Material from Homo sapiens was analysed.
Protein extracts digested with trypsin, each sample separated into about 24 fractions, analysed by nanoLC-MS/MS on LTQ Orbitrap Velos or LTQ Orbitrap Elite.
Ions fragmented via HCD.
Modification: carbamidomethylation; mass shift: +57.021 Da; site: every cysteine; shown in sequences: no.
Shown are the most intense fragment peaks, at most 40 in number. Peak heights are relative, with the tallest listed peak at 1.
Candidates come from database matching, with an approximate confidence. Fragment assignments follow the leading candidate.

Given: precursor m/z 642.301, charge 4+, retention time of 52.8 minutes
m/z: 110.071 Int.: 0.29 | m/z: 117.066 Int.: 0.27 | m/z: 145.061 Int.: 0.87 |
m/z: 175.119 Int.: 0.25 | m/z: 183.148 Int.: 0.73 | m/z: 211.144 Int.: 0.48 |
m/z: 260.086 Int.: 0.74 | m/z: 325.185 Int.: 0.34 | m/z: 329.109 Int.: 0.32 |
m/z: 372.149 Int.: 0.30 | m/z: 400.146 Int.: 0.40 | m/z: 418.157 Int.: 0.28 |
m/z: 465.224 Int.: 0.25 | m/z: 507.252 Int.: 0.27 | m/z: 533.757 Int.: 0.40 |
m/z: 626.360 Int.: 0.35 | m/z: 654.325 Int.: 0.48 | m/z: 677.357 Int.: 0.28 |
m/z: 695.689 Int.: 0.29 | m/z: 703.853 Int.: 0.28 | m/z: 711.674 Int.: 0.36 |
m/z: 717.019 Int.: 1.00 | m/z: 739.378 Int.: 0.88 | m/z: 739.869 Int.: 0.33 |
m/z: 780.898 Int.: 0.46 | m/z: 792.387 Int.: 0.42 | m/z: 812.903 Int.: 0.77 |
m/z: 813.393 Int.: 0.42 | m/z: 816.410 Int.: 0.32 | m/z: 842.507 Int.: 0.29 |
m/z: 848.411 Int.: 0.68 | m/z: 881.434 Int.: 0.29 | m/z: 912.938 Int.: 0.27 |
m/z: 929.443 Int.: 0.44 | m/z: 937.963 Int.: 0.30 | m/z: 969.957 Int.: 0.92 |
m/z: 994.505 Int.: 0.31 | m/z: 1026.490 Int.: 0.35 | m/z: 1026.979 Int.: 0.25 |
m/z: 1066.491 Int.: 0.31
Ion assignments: 175.119 y1 +R, 507.252 y5, 677.357 y7 +AV, 792.387 y8 +D, 929.443 y9 +H, 465.224 y9^2, 1066.491 y10 +H, 533.757 y10^2, 654.325 y12^2 +LQ, 703.853 y13^2 +V, 739.378 y14^2 +A, 812.903 y15^2 +M(ox), 848.411 y16^2 +A, 912.938 y17^2 +E, 969.957 y18^2 +N, 1026.490 y19^2 +L, 717.019 y20^3 +P, 145.061 b2 +SG, 260.086 b3 +D, 418.157 b5 +SA, 780.898 y15-CH4SO^2, 816.410 y16-CH4SO^2, 937.963 y18-CH4SO^2, 994.505 y19-CH4SO^2, 329.109 b4-H2O, 400.146 b5-H2O, 117.066 a2, 183.148 int PL-CO, 211.144 int PL, 325.185 int PLN, 110.071 H immonium
Rank 1: SGDSAPLNEAM(ox)AVLQHHDAVSGTSR (0.99)
Mods: oxidation on M11
Elemental formula: C104H168N34O40S
Intensity explained: 83%
Backbone bonds with an ion: 17 of 24
Protein match: Lysosomal alpha-mannosidase (MAN2B1, O00754)
Order not fixed by the main ion series: S1-G2, S4-A5, L14-Q15, A19-V20, S21-S24